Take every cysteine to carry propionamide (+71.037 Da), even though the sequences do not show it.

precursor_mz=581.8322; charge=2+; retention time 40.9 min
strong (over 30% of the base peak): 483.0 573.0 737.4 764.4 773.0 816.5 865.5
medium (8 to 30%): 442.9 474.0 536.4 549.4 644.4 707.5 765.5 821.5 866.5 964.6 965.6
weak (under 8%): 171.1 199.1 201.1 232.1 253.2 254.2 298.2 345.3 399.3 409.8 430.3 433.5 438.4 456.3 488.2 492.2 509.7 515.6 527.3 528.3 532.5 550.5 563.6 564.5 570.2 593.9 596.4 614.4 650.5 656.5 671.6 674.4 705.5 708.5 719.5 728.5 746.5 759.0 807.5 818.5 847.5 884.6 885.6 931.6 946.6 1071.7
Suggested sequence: VVVTGGTGFLGR
Confidence: 99%
Modifications: none
Chemical formula: C52H87N15O15
Monoisotopic mass: 1161.6506 Da
Error: -0.7 ppm
Intensity explained: 42%
Residues the ladder does not order: G11-R12
Fragment annotation: 232.1 is y2, 298.2 is b3, 345.3 is y3, 399.3 is b4, 438.4 is b5-H2O, 456.3 is b5, 474.0 is y10-H2O++, 483.0 is y10++, 492.2 is y4, 549.4 is y5, 550.5 is y5 isotope, 573.0 is p-H2O++, 596.4 is b7-H2O, 614.4 is b7, 650.5 is y6, 671.6 is b8, 707.5 is y7, 708.5 is y7 isotope, 746.5 is y8-H2O, 764.4 is y8, 765.5 is y8 isotope, 818.5 is b9, 847.5 is y9-H2O, 865.5 is y9, 866.5 is y9 isotope, 931.6 is b10, 946.6 is y10-H2O, 964.6 is y10, 965.6 is y10 isotope

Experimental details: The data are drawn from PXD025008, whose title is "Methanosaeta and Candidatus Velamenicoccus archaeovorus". Sample conditions: run type: fraction series; organism: Methanosaeta and Candidatus Velamenicoccus archaeovorus (enrichment culture); material: cells; medium: methanogenic medium with limonene as carbon source; extract: 10 000 S pellet (10kS cells); fraction: gel slice 02. enzyme=trypsin. MS2 spectra: CID, acquired on LTQ Orbitrap Velos. MS2 resolution: low (0.5 m/z tolerance).